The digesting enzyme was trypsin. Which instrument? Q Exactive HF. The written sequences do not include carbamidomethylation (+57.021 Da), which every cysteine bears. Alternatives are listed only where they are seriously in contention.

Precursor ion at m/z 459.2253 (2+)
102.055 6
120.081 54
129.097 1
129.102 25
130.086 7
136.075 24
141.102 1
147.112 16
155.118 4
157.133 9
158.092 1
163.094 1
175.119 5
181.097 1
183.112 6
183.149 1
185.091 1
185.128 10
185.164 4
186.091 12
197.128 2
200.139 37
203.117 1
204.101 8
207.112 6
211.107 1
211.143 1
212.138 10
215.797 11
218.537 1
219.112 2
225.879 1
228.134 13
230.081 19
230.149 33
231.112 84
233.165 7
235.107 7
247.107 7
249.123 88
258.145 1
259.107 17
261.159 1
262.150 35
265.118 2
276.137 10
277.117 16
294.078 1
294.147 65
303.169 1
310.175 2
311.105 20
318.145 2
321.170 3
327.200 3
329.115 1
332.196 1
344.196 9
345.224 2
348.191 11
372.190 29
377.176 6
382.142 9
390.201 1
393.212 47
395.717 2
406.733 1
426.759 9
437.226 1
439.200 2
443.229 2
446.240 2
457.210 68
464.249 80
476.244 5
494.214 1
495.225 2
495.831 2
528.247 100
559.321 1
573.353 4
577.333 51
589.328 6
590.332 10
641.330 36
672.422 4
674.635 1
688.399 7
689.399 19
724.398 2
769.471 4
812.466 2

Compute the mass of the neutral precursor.
916.436 Da, found by subtracting 1.00728 from the m/z and multiplying the difference by 2.

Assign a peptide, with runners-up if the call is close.
- EFLAYM[+15.9949]K	99%

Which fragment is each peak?
a1 102.055 | immonium F 120.081 | y1-H2O 129.102 | y1-NH3 130.086 | immonium Y 136.075 | y1 147.112 | int LA-CO 157.133 | int LA 185.128 | int AY-CO 207.112 | y2-CH4SO 230.149 | int FL-CO 233.165 | int AY 235.107 | a2 249.123 | b2-H2O 259.107 | int FL 261.159 | y2-H2O 276.137 | b2 277.117 | y2 294.147 | int YM[+15.9949] 311.105 | y5²⁺ 321.170 | int FLA 332.196 | int LAY 348.191 | b3-H2O 372.190 | int AYM[+15.9949] 382.142 | b3 390.201 | y3-CH4SO 393.212 | y3-H2O 439.200 | b4-H2O 443.229 | y3 457.210 | y4-CH4SO 464.249 | int LAYM[+15.9949] 495.225 | y4 528.247 | y5-CH4SO 577.333 | y5 641.330 | y6-CH4SO 724.398

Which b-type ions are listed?
b2 and b3.

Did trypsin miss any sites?
No, none.

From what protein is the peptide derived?
ATP-citrate synthase (ATP-citrate (Pro-S-)-lyase) (NAMH_0714, B9L917, Nautilia profundicola), residues 473 to 479.